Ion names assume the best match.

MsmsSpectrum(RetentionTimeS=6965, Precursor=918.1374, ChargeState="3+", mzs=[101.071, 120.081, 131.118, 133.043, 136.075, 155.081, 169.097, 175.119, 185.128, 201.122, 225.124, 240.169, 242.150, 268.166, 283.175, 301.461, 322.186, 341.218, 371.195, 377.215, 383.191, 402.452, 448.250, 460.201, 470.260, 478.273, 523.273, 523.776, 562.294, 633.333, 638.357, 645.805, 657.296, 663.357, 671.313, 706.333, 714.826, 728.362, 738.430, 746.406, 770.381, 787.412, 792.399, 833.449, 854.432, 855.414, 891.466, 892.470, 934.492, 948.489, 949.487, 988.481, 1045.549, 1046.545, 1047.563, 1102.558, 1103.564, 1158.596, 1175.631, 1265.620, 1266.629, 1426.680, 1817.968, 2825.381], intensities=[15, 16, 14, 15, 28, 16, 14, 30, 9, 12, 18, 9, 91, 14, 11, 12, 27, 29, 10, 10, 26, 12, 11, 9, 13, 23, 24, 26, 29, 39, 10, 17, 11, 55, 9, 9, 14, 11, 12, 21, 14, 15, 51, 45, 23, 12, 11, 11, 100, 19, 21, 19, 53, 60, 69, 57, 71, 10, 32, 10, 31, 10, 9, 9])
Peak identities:
175.12: y(1) +R
377.22: y(3) +TT
448.25: y(4) +A
562.29: y(5) +N
633.33: y(6) +A
746.41: y(7) +L
833.45: y(8) +S
934.49: y(9) +T
1047.56: y(10) +I
1175.63: y(11) +Q
657.30: b(6)
770.38: b(7) +I
988.48: b(9) +FA
645.81: b(12) 2+ +SNT
1158.60: y(11)-NH3
101.07: imm(Q)
120.08: imm(F)
Best candidate: FAAEHTIFASNTSSLQITSLANATTR
Confidence in the match: very high, 99%
Modifications: none | Molecular formula: C119H190N34O41 | Share of listed intensity explained: 32% | Bonds covered: 14 of 25 | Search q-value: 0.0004 | Source protein: Hydroxyacyl-coenzyme A dehydrogenase, mitochondrial (HADH, P00348) | Observed mass: 2751.390 Da
Likely interfering peptide: LQVEPAVDTSGVQC[+57.0215]YGPGVEGQGVFR/3 at m/z 917.11, with b(2) 242.15, y(2) 322.19, b(3) 341.22, b(4) 470.26, y(4) 478.27, y(6) 663.36, y(7) 792.40, y(8) 891.47, y(9) 948.49, y(11) 1102.56, y(12) 1265.62

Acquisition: Species sampled: Sus scrofa domesticus. The digesting enzyme was trypsin. Recorded with HCD fragmentation (instrument: Q Exactive HF).